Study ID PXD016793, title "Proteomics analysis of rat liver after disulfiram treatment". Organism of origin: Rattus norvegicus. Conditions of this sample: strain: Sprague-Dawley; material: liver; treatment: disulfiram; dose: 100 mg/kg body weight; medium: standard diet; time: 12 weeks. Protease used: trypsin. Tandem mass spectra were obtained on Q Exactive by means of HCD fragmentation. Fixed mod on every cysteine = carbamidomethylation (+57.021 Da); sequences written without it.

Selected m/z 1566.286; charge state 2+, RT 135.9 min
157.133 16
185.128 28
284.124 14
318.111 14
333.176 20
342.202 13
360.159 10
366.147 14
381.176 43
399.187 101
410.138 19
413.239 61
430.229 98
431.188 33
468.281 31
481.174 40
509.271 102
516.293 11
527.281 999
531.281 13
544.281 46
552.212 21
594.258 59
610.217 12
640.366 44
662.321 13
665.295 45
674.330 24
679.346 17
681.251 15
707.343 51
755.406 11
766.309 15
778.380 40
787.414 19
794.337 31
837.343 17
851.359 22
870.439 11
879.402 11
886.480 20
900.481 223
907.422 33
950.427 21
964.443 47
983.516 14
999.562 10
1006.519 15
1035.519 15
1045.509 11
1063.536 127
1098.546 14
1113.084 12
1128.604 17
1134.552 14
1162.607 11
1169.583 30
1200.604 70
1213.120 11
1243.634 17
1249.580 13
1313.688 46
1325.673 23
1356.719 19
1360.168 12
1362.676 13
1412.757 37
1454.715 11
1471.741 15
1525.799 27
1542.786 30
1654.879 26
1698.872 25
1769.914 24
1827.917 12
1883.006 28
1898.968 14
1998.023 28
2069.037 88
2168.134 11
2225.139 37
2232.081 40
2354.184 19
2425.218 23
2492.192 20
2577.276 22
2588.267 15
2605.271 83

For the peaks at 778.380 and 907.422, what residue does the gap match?
The peaks are 129.042 apart, matching glutamate (E) with residue mass 129.043.

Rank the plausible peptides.
ALIDMYAEGVADLDEIVLHYPYIPPGEK [0.99]

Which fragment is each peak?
[(157.133, "a2"), (185.128, "b2"), (284.124, "internal PGE"), (333.176, "y3"), (342.202, "internal LID"), (360.159, "internal IDM"), (366.147, "internal MYA"), (381.176, "internal PPGE"), (410.138, "internal DMY"), (413.239, "b4"), (430.229, "y4"), (481.174, "internal DMYA"), (509.271, "y5-H2O"), (527.281, "y5"), (544.281, "b5"), (640.366, "y6"), (679.346, "a6"), (707.343, "b6"), (778.380, "b7"), (900.481, "y8"), (907.422, "b8"), (964.443, "b9"), (1045.509, "b10-H2O"), (1063.536, "y9"), (1113.084, "y20 2+"), (1134.552, "b11"), (1200.604, "y10"), (1213.120, "y22 2+"), (1249.580, "b12"), (1313.688, "y11"), (1360.168, "y24 2+"), (1362.676, "b13"), (1412.757, "y12"), (1654.879, "y14"), (1769.914, "y15"), (1883.006, "y16"), (1998.023, "y17"), (2069.037, "b19"), (2168.134, "y19"), (2225.139, "y20"), (2232.081, "b20"), (2354.184, "y21"), (2425.218, "y22"), (2492.192, "b22"), (2588.267, "y23"), (2605.271, "b23")]

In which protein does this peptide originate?
Glutathione S-transferase alpha-3 (Gsta3, P04904), residues 90 to 117.